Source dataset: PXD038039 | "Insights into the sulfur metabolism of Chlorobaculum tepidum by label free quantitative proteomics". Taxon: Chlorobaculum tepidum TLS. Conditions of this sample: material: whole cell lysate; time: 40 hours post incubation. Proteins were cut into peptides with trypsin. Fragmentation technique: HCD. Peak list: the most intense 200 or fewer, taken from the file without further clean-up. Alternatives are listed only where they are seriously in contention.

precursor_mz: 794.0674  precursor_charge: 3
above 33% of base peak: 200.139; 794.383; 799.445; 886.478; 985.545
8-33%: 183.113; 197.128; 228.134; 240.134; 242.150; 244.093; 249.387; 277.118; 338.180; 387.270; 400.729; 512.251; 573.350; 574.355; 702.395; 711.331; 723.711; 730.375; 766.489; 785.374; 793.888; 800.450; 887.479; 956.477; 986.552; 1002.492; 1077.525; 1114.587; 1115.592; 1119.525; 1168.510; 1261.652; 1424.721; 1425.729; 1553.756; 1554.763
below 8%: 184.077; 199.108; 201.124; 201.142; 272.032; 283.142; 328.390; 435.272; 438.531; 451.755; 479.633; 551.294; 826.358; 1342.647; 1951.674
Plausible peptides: {"NIGDAVEKEYFEVSPEWVIR": 0.99}
Chemical formula: C109H162N26O34
Calculated monoisotopic mass: 2379.1747 Da
Precursor error: +2.4 ppm
Share of listed intensity explained: 61%
Bond coverage: 11 of 19
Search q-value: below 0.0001
Species: Chlorobaculum tepidum
Precursor neutral mass: 2379.180 Da
Order not shown by the fragments: N1-I2, G3-K8, V18-R20
Assignments: 200.139 [a2], 886.478 [y7], 799.445 [y6], 985.545 [y8], 1114.587 [y9], 1424.721 [y11], 228.134 [b2], 1261.652 [y10], 573.350 [y4], 1553.756 [y12], 1425.729 [y11 iso1], 244.093 [internal GDA], 986.552 [y8 iso1], 800.450 [y6 iso1], 887.479 [y7 iso1], 1554.763 [y12 iso1], 1119.525 [b10], 574.355 [y4 iso1], 277.118 [internal FE], 702.395 [y5], 956.477 [b9], 512.251 [internal PEWV], 1115.592 [y9 iso1], 387.270 [y3], 201.142 [a2 iso1]